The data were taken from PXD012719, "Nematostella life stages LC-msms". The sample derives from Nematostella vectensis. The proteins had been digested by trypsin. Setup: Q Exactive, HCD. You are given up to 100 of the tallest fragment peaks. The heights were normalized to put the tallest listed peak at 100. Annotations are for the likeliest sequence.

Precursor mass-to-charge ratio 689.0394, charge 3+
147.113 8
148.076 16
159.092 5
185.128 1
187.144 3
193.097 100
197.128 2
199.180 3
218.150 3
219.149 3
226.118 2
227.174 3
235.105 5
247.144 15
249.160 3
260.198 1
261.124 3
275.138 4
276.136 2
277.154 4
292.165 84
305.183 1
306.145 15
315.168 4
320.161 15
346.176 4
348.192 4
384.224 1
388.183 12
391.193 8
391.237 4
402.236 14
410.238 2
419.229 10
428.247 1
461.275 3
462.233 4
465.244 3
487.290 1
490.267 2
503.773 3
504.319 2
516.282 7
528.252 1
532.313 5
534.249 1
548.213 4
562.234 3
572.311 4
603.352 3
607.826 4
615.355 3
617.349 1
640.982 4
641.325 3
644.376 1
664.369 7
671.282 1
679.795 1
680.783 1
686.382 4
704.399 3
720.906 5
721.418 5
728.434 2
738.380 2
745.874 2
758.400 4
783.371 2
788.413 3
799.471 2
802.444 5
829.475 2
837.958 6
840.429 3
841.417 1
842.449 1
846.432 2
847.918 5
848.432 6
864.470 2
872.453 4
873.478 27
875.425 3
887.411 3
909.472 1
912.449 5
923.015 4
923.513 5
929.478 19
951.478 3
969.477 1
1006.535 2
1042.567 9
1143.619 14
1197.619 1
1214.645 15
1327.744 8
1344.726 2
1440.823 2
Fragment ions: 193.10 is a1 | 292.17 is a2 | 873.48 is y17++ | 929.48 is y9 | 306.15 is internal-AAY | 1214.65 is y12 | 320.16 is b2 | 402.24 is y4 | 1143.62 is y11 | 419.23 is internal-AAYL | 1042.57 is y10 | 391.19 is b3 | 147.11 is y1 | 1327.74 is y13 | 664.37 is y13++ | 516.28 is y5 | 837.96 is y16++ | 912.45 is y9-NH3 | 802.44 is y15++ | 720.91 is y14++ | 923.51 is y18++ 13C | 348.19 is internal-AYL | 872.45 is y8 | 277.15 is internal-YL | 607.83 is y12++ | 572.31 is y11++ | 923.02 is y18++ | 462.23 is b4 | 199.18 is internal-LL-CO | 249.16 is internal-YL-CO | 218.15 is y2 | 227.17 is internal-LL | 461.28 is internal-AYLL | 951.48 is b18-NH3++ | 465.24 is y9++ | 1440.82 is y14 | 738.38 is b6 | 864.47 is y17-H2O++ | 185.13 is internal-LA | 1197.62 is y12-NH3 | 384.22 is y4-H2O | 644.38 is y6 | 305.18 is y3
Peptide: [Carbamidomethyl]-YVAAYLLATLGNNKNPSAK (prob. 0.80)